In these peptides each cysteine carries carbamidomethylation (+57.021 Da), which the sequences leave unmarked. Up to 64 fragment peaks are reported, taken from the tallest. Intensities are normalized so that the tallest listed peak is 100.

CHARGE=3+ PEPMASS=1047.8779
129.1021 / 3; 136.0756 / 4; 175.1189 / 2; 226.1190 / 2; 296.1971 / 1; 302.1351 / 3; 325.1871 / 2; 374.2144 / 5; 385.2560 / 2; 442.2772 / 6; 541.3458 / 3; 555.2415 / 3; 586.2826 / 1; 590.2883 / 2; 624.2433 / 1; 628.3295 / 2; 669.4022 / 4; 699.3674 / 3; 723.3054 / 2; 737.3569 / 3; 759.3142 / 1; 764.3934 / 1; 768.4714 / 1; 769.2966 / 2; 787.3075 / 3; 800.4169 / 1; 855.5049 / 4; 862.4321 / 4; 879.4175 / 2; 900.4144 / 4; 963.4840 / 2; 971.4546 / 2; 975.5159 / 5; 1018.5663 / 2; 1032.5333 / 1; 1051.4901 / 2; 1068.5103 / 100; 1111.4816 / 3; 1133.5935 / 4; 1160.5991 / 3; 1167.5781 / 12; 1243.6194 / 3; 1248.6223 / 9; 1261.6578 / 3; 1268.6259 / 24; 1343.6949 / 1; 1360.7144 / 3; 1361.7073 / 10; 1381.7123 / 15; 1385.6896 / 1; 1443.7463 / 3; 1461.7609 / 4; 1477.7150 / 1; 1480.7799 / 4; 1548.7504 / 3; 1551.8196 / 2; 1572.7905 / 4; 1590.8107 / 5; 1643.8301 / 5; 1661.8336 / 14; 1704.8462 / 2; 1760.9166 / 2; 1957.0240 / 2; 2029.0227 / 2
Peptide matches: {"LKADAEAYLGQTVTEAVITVPAYFTDAQR": 0.99}
Molecular formula: C141H221N35O46 | Monoisotopic mass: 3140.6030 Da | Mass error: +2.8 ppm | Matched intensity: 74% | Bond coverage: 20 of 28 | Precursor neutral mass: 3140.612 Da
Interpreted peaks:
  175.1189 y1+ +R
  374.2144 y3+ +AQ
  590.2883 y5+ +TD
  737.3569 y6+ +F
  900.4144 y7+ +Y
  971.4546 y8+ +A
  1068.5103 y9+ +P
  1167.5781 y10+ +V
  1268.6259 y11+ +T
  1381.7123 y12+ +I
  1480.7799 y13+ +V
  1551.8196 y14+ +A
  628.3295 b6+
  699.3674 b7+ +A
  862.4321 b8+ +Y
  975.5159 b9+ +L
  1032.5333 b10+ +G
  1160.5991 b11+ +Q
  1360.7144 b13+ +TV
  1461.7609 b14+ +T
  1590.8107 b15+ +E
  1661.8336 b16+ +A
  1760.9166 b17+ +V
  1051.4901 y9-NH3+
  296.1971 b3-NH3+
  1243.6194 b12-H2O+
  1343.6949 b13-NH3+
  1443.7463 b14-H2O+
  1572.7905 b15-H2O+
  1643.8301 b16-H2O+
  1957.0240 b19-H2O+
  302.1351 internal TEA
  136.0756 Imm-Y
Apparently also in the isolation window: M(ox)GGSGAFYPLNPQVDDILDDYSVQVGPIR, charge 3, m/z 1047.18; its peaks: y3+ 385.2560, y4+ 442.2772, y5+ 541.3458, b7+ 624.2433, y6+ 669.4022, y7+ 768.4714, b8+ 787.3075, y8+ 855.5049, y9+ 1018.5663, b11+ 1111.4816, y10+ 1133.5935, y11+ 1248.6223, y12+ 1361.7073, y15+ 1704.8462, y18+ 2029.0227

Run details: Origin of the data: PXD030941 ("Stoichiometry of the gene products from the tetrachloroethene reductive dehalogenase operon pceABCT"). Enzymatic digestion was performed using trypsin. Tandem mass spectra were obtained on Orbitrap Exploris 480.